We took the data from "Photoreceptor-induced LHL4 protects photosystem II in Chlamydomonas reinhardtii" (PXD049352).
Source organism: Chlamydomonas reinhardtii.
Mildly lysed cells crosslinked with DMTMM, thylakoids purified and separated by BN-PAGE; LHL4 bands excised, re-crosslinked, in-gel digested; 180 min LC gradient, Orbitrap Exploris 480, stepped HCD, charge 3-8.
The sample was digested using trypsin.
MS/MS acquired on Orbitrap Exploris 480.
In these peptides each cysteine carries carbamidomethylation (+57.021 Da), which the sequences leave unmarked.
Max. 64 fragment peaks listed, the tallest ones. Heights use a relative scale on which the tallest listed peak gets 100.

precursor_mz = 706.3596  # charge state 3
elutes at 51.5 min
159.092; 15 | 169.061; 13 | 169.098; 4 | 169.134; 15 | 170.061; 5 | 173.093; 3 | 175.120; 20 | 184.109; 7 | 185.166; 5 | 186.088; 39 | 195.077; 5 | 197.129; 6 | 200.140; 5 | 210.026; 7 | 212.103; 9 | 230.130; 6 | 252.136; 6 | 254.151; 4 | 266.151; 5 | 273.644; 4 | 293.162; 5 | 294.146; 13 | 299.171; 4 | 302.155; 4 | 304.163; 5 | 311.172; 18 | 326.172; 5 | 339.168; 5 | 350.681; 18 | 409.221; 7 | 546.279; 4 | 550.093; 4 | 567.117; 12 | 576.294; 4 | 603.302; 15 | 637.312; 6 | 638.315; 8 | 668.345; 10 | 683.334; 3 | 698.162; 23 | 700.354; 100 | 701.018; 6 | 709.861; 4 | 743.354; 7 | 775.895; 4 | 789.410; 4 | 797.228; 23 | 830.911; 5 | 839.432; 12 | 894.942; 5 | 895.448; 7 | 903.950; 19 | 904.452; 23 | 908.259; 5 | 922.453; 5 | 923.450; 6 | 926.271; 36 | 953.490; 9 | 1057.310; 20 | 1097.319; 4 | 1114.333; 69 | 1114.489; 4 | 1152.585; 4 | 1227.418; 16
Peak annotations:
- y1+, 175.12
- y3+, 409.22
- y4+, 546.28
- y4++, 273.64
- y5+, 603.30
- y5++, 302.16
- y6+, 700.35
- y6++, 350.68
- y14++, 839.43
- y15++, 903.95
- y16++, 953.49
- y17+++, 668.35
- b2+, 212.10
- b3+, 311.17
- y6-NH3+, 683.33
- y14-NH3++, 830.91
- y15-H2O++, 894.94
- y15-NH3++, 895.45
- b2-NH3+, 195.08
- b3-H2O+, 293.16
- b3-NH3+, 294.15
- a2+, 184.11
- int(PV-CO), 169.13
- int(PV), 197.13
- int(AK), 200.14
- int(PVE), 326.17
- W immonium, 159.09
- y15++ M+1, 904.45
Possible sequences:
1. NPVETSFEKWAKPGHFSR, very likely, 90%
Molecular formula: C97H141N27O27
Mass error: +3.8 ppm
Cleavages seen: 9 of 17
Source protein: Photosystem I P700 chlorophyll a apoprotein A1 (psaA, P12154)
Neutral mass: 2116.057 Da
Residues whose order the peaks leave open: T5-K12, F16-S17